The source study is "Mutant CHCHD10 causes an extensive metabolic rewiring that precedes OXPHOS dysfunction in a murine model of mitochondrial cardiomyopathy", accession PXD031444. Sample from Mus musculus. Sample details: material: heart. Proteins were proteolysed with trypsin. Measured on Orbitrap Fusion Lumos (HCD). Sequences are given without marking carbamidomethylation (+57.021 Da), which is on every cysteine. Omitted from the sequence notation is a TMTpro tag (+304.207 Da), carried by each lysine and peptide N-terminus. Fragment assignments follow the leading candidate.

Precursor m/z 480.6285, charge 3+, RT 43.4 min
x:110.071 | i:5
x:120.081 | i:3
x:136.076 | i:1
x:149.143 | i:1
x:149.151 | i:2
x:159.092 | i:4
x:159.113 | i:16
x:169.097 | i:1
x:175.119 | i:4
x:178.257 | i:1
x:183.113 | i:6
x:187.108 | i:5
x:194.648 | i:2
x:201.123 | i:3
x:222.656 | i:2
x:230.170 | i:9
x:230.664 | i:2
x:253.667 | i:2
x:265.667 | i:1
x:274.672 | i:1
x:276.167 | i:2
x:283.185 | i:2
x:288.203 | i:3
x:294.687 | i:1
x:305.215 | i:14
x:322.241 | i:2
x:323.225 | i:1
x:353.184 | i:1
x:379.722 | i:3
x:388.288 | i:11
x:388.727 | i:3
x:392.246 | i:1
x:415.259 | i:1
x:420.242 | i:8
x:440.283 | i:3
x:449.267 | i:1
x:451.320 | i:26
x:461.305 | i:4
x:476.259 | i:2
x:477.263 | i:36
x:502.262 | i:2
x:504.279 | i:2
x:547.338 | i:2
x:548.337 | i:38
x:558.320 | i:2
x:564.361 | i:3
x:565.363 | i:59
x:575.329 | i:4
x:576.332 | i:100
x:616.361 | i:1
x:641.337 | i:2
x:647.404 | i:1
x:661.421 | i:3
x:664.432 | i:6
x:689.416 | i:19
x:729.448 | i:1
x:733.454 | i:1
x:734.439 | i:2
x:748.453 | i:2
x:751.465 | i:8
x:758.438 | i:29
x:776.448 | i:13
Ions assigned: 576.332 is b3, 565.363 is y2, 548.337 is a3, 477.263 is b2, 758.438 is b5-18, 451.320 is y1, 689.416 is b4, 159.113 is int SV-28, 305.215 is whole tag, 776.448 is b5, 420.242 is b1, 751.465 is y4, 664.432 is y3, 183.113 is int IS-18, 187.108 is int SV, 201.123 is int IS, 661.421 is a4, 734.439 is y4-17, 748.453 is a5, 283.185 is y2^2, 558.320 is b3-18, 274.672 is y2-17^2, 647.404 is y3-17, 733.454 is y4-18, 169.097 is int SV-18, 392.246 is a1, 449.267 is a2
Candidate sequences: {"DGVISVNK": 0.99}
Elemental formula: C51[13C]14H112N12[15N]4O19
Explained intensity: 81%
Backbone bonds with an ion: 7 of 7
Neutral mass: 1438.864 Da